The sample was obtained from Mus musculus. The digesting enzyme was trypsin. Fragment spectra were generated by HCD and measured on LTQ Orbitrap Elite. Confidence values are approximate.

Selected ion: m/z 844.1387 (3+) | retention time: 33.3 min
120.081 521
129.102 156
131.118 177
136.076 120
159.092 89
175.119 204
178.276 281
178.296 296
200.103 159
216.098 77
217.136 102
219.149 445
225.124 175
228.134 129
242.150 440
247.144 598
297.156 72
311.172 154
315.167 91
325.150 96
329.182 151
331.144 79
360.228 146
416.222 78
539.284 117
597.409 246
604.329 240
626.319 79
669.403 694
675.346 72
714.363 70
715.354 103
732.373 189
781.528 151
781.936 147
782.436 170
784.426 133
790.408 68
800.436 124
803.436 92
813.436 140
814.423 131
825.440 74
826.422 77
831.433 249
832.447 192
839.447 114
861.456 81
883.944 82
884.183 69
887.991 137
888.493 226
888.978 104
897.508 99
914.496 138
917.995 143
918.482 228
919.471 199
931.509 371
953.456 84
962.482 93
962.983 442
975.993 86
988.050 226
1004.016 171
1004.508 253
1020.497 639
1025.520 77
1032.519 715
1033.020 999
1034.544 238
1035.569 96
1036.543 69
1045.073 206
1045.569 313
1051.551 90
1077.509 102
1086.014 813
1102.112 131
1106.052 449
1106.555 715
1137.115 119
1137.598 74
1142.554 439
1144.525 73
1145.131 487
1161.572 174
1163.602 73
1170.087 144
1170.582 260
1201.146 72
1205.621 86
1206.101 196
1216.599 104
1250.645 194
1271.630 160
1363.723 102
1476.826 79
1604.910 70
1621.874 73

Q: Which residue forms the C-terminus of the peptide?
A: The residue is arginine (R).

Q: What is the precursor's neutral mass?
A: 2529.394 Da, from (m/z − 1.00728) × 3.

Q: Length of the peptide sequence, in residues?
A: It has 23 residues.

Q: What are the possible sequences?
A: IQSLNLSGLQLLSEHLDPNLLGR
Est. probability: 99%

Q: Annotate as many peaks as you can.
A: 175.119 = y1; 784.426 = y7; 897.508 = y8; 1163.602 = y10; 1250.645 = y11; 1363.723 = y12; 1476.826 = y13; 887.991 = y16^2; 988.050 = y18^2; 1045.073 = y19^2; 1145.131 = y21^2; 242.150 = b2; 329.182 = b3; 669.403 = b6; 813.436 = b8; 931.509 = b17^2; 1036.543 = y19-17^2; 225.124 = b2-17; 311.172 = b3-18; 539.284 = b5-17; 297.156 = internal SLN-18; 315.167 = internal SLN; 888.493 = y16^2+i; 1045.569 = y19^2+i

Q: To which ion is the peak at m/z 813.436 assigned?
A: The signal at m/z 813.436 is annotated b8: the first 8 residues (IQSLNLSG), charge 1+.

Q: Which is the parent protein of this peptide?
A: Leucine-rich repeat and WD repeat-containing protein 1 (LRWD1, Q8BUI3), residues 23 to 45.

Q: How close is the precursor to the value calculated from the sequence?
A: By calculation the m/z is 844.1378, which means an error of +1.1 ppm.

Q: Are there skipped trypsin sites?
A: No.